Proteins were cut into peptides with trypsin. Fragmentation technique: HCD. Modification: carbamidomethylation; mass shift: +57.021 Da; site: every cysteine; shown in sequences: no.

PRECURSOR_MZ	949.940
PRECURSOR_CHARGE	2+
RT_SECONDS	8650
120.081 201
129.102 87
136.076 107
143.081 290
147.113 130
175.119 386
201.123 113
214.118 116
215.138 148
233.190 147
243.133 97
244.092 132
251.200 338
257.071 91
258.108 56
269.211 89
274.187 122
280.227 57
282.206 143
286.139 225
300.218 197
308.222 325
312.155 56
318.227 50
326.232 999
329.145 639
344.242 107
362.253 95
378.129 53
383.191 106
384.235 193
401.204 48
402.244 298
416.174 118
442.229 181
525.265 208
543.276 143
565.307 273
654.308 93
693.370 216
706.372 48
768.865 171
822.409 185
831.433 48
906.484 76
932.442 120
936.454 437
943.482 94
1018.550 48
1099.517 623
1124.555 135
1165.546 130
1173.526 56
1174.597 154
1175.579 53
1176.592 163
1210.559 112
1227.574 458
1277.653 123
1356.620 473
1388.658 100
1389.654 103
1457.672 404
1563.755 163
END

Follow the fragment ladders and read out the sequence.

The precursor ion (m/z 949.940, charge 2+) has a neutral mass of 1897.865 Da.

y series, C-terminal residue first, counted from water plus a proton (19.018):
y1 175.119: +156.101 = R
y2 274.187: +99.068 = V
y ion 402.244: +128.057 = a gap consistent with Q, or A + G
y ion 565.307: +163.063 = Y
y ion 693.370: +128.063 = Q
y ion 822.409: +129.039 = E
y ion 936.454: +114.045 = N
y ion 1099.517: +163.063 = Y
y ion 1227.574: +128.057 = Q
y ion 1356.620: +129.046 = E
y ion 1457.672: +101.052 = T
Last y ion to MH+: 441.20 = residues left unassigned

b series read N-terminus first; origin at a proton (1.007):
b ion 143.081: +142.074 = maybe A + A
b ion 214.118: +71.037 = A
b ion 329.145: +115.027 = D
b ion 442.229: +113.084 = L/I
b ion 543.276: +101.047 = T

These steps get as far as <142.074>ADLTEQYNEQY<128.057>VR, leaving the gaps open. Mass does not tell L from I, so L stands for either.

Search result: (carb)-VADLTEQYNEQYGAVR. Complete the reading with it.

Gap 142.074 -> (carb)-V (142.074)
Gap 128.057 -> GA (128.059)
The peptide's calculated mass is 1897.881 Da.

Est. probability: 0.99
Ions assigned: 329.145 b3+ | 1099.517 y9+ | 1356.620 y11+ | 1227.574 y10+ | 936.454 y8+ | 1457.672 y12+ | 175.119 y1+ | 402.244 y4+ | 143.081 b1+ | 565.307 y5+ | 693.370 y6+ | 525.265 b5-H2O+ | 384.235 y4-H2O+ | 822.409 y7+ | 442.229 b4+ | 215.138 int. LT | 543.276 b5+ | 244.092 int. NE | 274.187 y2+ | 214.118 b2+ | 1210.559 y10-NH3+ | 136.076 immonium Y | 654.308 b6-H2O+ | 258.108 int. EQ | 401.204 int. ADLT